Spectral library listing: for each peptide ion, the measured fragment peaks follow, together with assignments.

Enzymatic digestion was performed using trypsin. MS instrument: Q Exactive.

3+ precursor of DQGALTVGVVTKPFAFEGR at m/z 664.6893
101.071/0.036 = imm(Q)
110.071/0.019
115.050/0.058
120.081/0.051 = imm(F)
129.065/0.079 = GA internal
129.102/0.347 = VG-28 internal
133.060/0.523
136.075/0.031
157.096/0.053 = VG internal
173.128/0.108 = TV-28 internal
175.119/0.060 = y1
181.060/0.041
183.112/0.032 = TV-18 internal
185.128/0.032 = AL internal
187.144/0.027 = LT-28 internal
197.127/0.058 = LT-18 internal
201.123/0.096 = TV internal
209.055/0.055
210.039/0.033
212.138/0.025 = TK-18 internal
215.138/0.044 = LT internal
217.134/0.038 = PF-28 internal
226.081/0.078 = b2-18
227.066/0.135 = b2-17
230.149/0.160 = TK internal
232.140/0.136 = y2
240.133/0.018 = TVG-18 internal
242.149/0.057 = GAL internal
244.092/0.306 = b2
245.127/0.040 = PF internal
256.165/0.080 = VGV internal
258.144/0.090 = TVG internal
266.076/0.027
268.164/0.033
283.103/0.033 = b3-18
284.087/0.110 = b3-17
296.196/0.024
301.113/0.288 = b3
316.164/0.043 = PFA internal
325.186/0.092
329.218/0.069 = VTK internal
337.113/0.030
339.202/0.042
343.197/0.044 = GALT internal
355.124/0.056 = b4-17
357.212/0.102 = TVGV internal
372.149/0.044 = b4
421.279/0.033
424.252/0.018
442.282/0.028
579.287/0.037 = y5
703.889/0.018 = y13^2
726.353/0.066 = y6
754.912/0.022
806.381/0.034 = y7-17
823.407/1.000 = y7
951.503/0.186 = y8
1052.546/0.386 = y9
1151.617/0.204 = y10
1250.669/0.060
1307.708/0.438 = y12
1406.766/0.082 = y13
1507.813/0.085 = y14
1620.894/0.059 = y15
Confidence: near certain, 99%

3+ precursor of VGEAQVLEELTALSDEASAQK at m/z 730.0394
157.097/0.056 = b2
157.134/0.041
173.092/0.035 = TA internal
187.071/0.040 = GE internal
197.129/0.057
200.103/0.074 = AQ internal
201.088/0.034 = EA internal
227.176/0.084
228.134/0.037 = QV internal
243.134/0.044 = LE internal
257.161/0.045 = y2-18
258.109/0.060 = GEA internal
258.145/0.090 = a3
259.093/0.056 = EE internal
275.172/0.063 = y2
286.139/0.060 = b3
308.161/0.055 = y6-18^2
311.172/0.038
326.171/0.042
332.109/0.044 = SDE internal
346.208/0.109 = y3
357.178/0.056 = b4
372.176/0.049 = LEE internal
382.209/0.047
403.146/0.046 = SDEA internal
410.204/0.047
427.230/0.036
433.241/0.228 = y4
437.204/0.045
468.208/0.048 = b5-17
485.235/0.168 = b5
504.279/0.163 = y5
543.205/0.036
567.280/0.038 = b6-17
584.304/0.179 = b6
598.322/0.050
615.313/0.042 = y6-18
633.328/0.183
697.390/0.119 = b7
733.401/0.057
736.375/0.094
748.348/0.302 = y7
790.425/0.454
807.414/0.126
817.367/0.050 = y8-18
818.358/0.048 = y8-17
826.430/0.181 = b8
835.380/1.000 = y8
856.403/0.051
903.509/0.352
948.466/0.467 = y9
955.473/0.314 = b9
963.500/0.049
1001.488/0.036 = y10-18
1019.500/0.146 = y10
1020.518/0.345
1034.551/0.285
1068.559/0.064 = b10
1105.587/0.117
1119.590/0.092
1120.555/0.137 = y11
1151.597/0.233 = b11-18
1219.630/0.036
1559.357/0.049
Confidence: near certain, 99%